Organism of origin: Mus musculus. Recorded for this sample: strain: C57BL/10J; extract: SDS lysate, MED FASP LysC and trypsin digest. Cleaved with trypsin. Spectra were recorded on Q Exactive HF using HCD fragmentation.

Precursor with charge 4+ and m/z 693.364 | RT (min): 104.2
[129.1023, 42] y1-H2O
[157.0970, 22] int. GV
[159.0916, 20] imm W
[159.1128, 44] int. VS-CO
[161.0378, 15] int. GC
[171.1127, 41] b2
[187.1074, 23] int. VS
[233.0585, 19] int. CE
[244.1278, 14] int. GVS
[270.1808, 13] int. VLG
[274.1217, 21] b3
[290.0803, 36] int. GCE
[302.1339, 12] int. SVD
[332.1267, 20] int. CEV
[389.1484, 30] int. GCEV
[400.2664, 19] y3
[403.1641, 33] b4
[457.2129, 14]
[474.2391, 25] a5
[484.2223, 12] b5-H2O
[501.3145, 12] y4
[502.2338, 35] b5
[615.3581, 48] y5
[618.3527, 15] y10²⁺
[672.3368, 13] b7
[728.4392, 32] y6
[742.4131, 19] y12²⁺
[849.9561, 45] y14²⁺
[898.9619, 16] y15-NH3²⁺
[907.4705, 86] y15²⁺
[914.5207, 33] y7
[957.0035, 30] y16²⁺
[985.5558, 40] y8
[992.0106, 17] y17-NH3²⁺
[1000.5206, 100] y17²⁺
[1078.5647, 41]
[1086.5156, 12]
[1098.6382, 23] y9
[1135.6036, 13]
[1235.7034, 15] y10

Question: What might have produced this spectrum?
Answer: LGCEVLGVSVDSQFTHLAWINTPRK, 0.99

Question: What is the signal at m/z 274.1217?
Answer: The signal at m/z 274.1217 corresponds to b3, namely the first 3 residues (LGC), charge 1+.

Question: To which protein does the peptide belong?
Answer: Peroxiredoxin-2 (Prdx2, Q61171), residues 68 to 92.

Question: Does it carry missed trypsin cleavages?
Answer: 1 missed, following R24.